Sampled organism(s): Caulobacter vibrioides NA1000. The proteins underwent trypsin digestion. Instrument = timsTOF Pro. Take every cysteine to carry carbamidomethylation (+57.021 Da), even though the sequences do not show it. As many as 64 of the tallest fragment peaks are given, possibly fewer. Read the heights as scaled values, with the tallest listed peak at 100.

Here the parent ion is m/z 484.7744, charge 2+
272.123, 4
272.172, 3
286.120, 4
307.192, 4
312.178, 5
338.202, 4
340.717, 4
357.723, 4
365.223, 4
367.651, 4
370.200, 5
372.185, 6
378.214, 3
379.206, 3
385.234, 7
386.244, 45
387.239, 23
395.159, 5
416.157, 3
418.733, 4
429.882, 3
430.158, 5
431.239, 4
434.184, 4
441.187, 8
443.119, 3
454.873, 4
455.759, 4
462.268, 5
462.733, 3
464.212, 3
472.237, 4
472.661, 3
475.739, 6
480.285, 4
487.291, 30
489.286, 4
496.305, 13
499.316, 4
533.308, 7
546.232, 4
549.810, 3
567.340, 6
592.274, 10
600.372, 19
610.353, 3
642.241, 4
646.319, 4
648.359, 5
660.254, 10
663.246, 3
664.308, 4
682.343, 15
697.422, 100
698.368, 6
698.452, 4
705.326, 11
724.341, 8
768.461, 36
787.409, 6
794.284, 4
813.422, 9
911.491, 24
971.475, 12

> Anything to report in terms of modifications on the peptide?
No reportable modification.

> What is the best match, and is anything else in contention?
AEAPLTPAAK (0.99)

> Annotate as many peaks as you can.
386.244  y4
487.291  y5
600.372  y6
697.422  y7
768.461  y8
272.123  b3
480.285  int. PLTPA

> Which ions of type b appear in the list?
b3.